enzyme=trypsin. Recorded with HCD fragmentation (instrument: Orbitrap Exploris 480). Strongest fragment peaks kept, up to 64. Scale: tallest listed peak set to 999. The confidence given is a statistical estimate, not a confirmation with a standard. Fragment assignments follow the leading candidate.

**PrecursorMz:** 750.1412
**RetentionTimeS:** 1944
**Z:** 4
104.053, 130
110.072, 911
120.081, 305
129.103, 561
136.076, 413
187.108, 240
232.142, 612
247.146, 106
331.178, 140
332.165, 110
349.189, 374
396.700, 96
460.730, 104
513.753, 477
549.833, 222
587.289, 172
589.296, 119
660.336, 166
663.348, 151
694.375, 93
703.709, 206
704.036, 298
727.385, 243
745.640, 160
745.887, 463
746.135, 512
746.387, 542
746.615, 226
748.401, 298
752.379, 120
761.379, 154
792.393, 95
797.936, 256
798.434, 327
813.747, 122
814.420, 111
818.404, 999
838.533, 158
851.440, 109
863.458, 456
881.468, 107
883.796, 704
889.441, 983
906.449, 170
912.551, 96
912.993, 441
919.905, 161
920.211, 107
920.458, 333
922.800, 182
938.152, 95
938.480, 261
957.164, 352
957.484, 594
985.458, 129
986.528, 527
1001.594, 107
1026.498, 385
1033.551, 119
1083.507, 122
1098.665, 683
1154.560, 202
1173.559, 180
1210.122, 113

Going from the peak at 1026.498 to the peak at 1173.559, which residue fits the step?
The match is phenylalanine (F): gap 147.061, residue mass 147.068.

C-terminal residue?
The residue is arginine (R).

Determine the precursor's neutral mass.
2996.536 Da, obtained as 4 × (m/z − 1.00728).

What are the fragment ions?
[(232.142, "y2 +GR"), (589.296, "y5 +LED"), (660.336, "y6 +A"), (761.379, "y7 +T"), (818.404, "y8 +G"), (889.441, "y9 +A"), (1026.498, "y10 +H"), (513.753, "y10^2+"), (1173.559, "y11 +F"), (587.289, "y11^2+"), (906.449, "y17^2+"), (813.747, "y23^3+"), (851.440, "y24^3+ +I"), (883.796, "y25^3+ +P"), (938.152, "y26^3+ +Y"), (957.164, "y27^3+ +G"), (349.189, "b3 +KGY"), (748.401, "b14^2+"), (797.936, "b15^2+ +V"), (863.458, "b16^2+ +M"), (912.993, "b17^2+ +V"), (986.528, "b18^2+ +F"), (703.709, "b19^3+ +H"), (727.385, "b20^3+ +A"), (746.387, "b21^3+ +G"), (922.800, "b26^3+"), (331.178, "b3-18"), (332.165, "b3-17"), (745.640, "p-18^4+"), (745.887, "p-17^4+"), (247.146, "internal VF"), (104.053, "immonium M"), (110.072, "immonium H"), (120.081, "immonium F"), (136.076, "immonium Y"), (746.135, "p-17^4+ isotope"), (798.434, "b15^2+ isotope"), (938.480, "y26^3+ isotope")]

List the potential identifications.
1. KGYPISGLDRVPPDVMVFHAGTALEDGR | high

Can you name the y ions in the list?
y2, y5, y6, y7, y8, y9, y10, y11, y17, y23, y24, y25, y26 and y27.

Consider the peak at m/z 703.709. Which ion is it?
mz=703.709; ion=b19^3+; description=the first 19 residues (KGYPISGLDRVPPDVMVFH), charge 3+